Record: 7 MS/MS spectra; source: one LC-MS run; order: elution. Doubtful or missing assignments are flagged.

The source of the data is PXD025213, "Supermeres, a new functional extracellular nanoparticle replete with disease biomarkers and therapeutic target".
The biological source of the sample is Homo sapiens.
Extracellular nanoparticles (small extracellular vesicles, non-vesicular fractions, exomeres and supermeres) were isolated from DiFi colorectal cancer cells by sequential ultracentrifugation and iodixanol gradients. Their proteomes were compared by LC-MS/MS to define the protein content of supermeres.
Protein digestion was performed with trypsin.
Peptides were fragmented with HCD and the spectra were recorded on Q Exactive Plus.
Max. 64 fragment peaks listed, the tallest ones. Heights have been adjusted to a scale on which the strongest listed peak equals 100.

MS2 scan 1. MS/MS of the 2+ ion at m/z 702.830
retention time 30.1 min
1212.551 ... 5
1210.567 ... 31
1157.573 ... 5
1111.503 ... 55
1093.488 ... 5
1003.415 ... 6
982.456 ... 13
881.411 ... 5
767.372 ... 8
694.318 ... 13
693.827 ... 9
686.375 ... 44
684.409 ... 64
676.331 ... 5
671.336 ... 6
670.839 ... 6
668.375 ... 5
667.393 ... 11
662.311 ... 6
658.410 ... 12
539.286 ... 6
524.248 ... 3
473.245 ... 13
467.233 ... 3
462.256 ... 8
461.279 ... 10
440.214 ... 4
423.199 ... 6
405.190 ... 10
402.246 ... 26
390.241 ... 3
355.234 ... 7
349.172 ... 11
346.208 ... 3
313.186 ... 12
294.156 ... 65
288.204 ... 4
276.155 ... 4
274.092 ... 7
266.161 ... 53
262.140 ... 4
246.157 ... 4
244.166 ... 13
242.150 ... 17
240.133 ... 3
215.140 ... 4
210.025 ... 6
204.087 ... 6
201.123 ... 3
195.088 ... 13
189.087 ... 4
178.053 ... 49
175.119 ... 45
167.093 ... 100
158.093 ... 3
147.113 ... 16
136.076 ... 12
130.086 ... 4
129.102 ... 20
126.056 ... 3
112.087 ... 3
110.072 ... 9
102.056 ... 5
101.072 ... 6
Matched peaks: 175.119 y1, 402.246 y3, 767.372 y6, 881.411 y7, 982.456 y8, 1111.503 y9, 1210.567 y10, 294.156 b2, 423.199 b3, 524.248 b4, 1003.415 b8, 158.093 y1-NH3, 1093.488 y9-H2O, 405.190 b3-H2O, 167.093 a1, 266.161 a2, 693.827 p-H2O²⁺, 694.318 p-NH3²⁺, 101.072 imm(Q), 102.056 imm(E), 110.072 imm(H), 112.087 imm(R-NH3), 136.076 imm(Y)
Rank 1: H[Carbamidomethyl]VETNSYDVQR
Conf.: 0.85
Other possibilities: [Carbamidomethyl]-HVETNSYDVQR, probability 0.05
Positional isomers that this scan does not fully resolve.
Matched intensity: 53%
Bonds covered: 7 of 10
Order not fixed by the main ion series: S6-D8, V9-Q10

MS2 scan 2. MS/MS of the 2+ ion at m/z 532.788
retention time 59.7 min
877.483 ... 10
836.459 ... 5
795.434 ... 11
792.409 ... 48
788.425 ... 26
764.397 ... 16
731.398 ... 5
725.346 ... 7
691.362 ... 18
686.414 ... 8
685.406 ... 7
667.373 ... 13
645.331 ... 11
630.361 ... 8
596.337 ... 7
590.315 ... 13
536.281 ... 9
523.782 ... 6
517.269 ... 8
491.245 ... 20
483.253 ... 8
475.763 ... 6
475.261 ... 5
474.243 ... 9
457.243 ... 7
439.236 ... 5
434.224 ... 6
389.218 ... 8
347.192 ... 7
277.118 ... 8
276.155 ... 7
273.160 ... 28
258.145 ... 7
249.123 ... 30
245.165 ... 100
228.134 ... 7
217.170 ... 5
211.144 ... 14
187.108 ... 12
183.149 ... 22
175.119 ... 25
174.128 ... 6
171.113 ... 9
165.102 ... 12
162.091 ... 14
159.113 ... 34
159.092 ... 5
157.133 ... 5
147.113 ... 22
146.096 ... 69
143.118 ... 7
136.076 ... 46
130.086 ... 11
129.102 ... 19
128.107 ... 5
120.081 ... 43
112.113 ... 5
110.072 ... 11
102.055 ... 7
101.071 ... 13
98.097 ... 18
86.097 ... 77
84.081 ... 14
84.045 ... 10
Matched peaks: 147.113 y1, 276.155 y2, 347.192 y3, 434.224 y4, 491.245 y5, 590.315 y6, 691.362 y7, 792.409 y8, 273.160 b2, 129.102 y1-H2O, 130.086 y1-NH3, 258.145 y2-H2O, 457.243 b4-H2O, 98.097 a1, 245.165 a2, 523.782 p-H2O²⁺, 84.045 imm(E-H2O), 84.081 imm(K-NH3), 102.055 imm(E), 120.081 imm(F)
Rank 1: [Delta:H(2)C(2)]-VFTTVGSAEK
Conf.: 0.85
Matched intensity: 39%
Bonds covered: 8 of 9
Order not fixed by the main ion series: V1-F2

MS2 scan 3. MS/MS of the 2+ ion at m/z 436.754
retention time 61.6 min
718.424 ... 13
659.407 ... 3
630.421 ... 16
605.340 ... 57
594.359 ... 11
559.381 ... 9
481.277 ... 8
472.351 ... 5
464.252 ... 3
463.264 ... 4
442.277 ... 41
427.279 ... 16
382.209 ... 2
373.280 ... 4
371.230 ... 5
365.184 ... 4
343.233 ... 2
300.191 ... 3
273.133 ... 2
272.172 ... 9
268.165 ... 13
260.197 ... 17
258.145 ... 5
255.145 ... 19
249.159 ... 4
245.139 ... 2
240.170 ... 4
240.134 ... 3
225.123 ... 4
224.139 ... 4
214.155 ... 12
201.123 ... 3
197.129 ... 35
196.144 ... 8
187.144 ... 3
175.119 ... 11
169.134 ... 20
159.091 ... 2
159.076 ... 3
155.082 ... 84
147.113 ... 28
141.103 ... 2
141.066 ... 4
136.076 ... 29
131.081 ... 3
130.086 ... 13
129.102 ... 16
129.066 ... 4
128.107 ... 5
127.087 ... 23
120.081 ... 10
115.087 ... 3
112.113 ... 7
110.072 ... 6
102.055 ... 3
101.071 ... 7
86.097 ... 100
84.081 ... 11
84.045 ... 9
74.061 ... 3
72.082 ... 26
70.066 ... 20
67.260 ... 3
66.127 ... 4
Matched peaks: 175.119 y1, 272.172 y2, 442.277 y4, 605.340 y5, 718.424 y6, 155.082 b2, 268.165 b3, 255.145 y2-NH3, 127.087 a2, 240.170 a3, 70.066 imm(P), 86.097 imm(L/I), 136.076 imm(Y)
Rank 1: [Delta:H(2)C(2)]-AGLYGLPR
Conf.: 0.85
Matched intensity: 52%
Bonds covered: 5 of 7
Order not fixed by the main ion series: A1-G2, G5-L6

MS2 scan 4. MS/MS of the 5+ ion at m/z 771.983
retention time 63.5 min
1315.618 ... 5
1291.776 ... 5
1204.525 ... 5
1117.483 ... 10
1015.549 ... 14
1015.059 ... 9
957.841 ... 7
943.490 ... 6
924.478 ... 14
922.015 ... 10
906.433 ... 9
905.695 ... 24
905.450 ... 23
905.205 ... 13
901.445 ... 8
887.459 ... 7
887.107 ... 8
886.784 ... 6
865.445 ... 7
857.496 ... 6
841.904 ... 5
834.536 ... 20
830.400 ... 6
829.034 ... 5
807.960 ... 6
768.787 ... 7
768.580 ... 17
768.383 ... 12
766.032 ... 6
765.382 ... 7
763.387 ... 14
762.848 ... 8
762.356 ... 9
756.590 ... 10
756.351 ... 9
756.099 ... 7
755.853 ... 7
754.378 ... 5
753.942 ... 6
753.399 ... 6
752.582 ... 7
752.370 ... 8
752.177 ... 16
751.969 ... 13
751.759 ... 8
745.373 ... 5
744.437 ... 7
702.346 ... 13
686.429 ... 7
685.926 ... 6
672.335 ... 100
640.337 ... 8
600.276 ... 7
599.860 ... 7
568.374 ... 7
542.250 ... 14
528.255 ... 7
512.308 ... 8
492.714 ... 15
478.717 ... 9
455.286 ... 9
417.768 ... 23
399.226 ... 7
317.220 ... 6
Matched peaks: 834.536 y7, 417.768 y7²⁺, 685.926 y12²⁺, 807.960 y14²⁺, 857.496 y15²⁺, 922.015 y16²⁺, 1015.059 y17²⁺, 886.784 y23³⁺, 924.478 y24³⁺, 492.714 b8²⁺, 542.250 b9²⁺, 686.429 y12²⁺ 13C
Rank 1: VHC[Carbamidomethyl]HQQGHVLTGC[Carbamidomethyl]SSHWEVEDLGTHKPPVLRPR selected as M+2
Conf.: 0.85
Matched intensity: 20%
Bonds covered: 9 of 32
Order not fixed by the main ion series: V1-H8, T11-H16, E20-D21, L22-K26, P27-R33

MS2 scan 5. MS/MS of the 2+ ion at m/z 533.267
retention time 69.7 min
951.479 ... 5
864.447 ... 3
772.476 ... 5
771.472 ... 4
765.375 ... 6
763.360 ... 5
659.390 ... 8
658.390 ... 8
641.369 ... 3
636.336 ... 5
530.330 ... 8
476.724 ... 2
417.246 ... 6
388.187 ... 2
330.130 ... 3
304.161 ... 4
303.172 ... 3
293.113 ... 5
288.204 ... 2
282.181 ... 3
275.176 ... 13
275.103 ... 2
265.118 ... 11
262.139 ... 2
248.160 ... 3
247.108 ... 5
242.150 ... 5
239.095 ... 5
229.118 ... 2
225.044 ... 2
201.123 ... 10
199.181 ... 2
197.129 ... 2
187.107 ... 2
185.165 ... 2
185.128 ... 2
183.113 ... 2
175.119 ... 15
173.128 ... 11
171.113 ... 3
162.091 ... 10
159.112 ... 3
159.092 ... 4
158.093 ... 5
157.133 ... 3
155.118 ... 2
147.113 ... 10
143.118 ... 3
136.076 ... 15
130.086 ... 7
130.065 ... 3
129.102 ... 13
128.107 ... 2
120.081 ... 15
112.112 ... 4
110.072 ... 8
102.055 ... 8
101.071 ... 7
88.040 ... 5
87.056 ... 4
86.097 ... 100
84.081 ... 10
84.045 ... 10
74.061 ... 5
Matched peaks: none made
Rank 1: unidentified

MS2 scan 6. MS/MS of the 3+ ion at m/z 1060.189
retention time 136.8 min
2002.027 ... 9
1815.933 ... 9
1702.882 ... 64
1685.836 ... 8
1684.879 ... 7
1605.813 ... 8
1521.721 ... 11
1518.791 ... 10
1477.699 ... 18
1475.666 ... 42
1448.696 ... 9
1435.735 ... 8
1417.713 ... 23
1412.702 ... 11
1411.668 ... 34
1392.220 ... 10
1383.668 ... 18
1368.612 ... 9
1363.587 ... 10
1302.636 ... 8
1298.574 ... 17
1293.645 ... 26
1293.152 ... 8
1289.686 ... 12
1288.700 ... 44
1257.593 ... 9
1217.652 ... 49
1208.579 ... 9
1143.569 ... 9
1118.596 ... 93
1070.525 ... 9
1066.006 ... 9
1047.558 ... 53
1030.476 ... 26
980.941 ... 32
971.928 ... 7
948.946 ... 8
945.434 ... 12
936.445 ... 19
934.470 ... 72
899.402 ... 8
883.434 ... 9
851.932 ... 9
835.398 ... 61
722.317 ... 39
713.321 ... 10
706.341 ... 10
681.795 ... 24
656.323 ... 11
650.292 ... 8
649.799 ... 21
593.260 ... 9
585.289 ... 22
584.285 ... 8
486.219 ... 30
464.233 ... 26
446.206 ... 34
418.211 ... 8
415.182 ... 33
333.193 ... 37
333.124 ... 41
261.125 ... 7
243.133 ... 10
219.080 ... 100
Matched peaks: none made
Rank 1: none found

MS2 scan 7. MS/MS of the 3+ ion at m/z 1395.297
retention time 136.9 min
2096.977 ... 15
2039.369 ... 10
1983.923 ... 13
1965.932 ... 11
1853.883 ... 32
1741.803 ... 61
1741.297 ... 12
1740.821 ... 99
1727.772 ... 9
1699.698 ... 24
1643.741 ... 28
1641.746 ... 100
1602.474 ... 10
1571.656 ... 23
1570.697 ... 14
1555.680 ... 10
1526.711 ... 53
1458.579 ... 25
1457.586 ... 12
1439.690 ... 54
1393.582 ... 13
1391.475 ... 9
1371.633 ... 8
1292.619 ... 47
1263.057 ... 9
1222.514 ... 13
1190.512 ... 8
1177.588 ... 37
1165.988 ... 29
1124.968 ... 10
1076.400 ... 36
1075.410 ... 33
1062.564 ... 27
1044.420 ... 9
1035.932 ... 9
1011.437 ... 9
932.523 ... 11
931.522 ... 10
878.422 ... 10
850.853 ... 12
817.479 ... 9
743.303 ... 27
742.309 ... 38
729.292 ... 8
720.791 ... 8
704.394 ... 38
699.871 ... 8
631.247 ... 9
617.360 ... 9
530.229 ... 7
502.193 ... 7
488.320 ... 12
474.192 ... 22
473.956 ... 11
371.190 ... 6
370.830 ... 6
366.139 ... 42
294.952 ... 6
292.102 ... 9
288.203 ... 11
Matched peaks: 288.203 y2, 488.320 y4, 617.360 y5, 704.394 y6, 817.479 y7, 931.522 y8, 1062.564 y9, 1177.588 y10, 1292.619 y11, 1439.690 y12, 1526.711 y13, 1641.746 y14, 1740.821 y15, 1853.883 y16, 2096.977 y18, 474.192 b4, 743.303 b7, 1076.400 b10, 1458.579 b14, 1571.656 b15, 850.853 b16²⁺, 1044.420 b19²⁺, 1165.988 b21²⁺, 1222.514 b22²⁺, 1965.932 y17-NH3, 720.791 b14-H2O²⁺, 1035.932 b19-NH3²⁺, 1263.057 b23-H2O²⁺, 932.523 y8 13C
Rank 1: SRDN[Deamidated]GPDGM[Oxidation]EPEGVIESNWNEIVDSFDDMNLSESLLR
Conf.: 0.85
Matched intensity: 63%
Bonds covered: 21 of 36
Order not fixed by the main ion series: S1-N4, G5-D7, G8-E10, P11-V14, S17-W19, N20-E21, S34-L35, L36-R37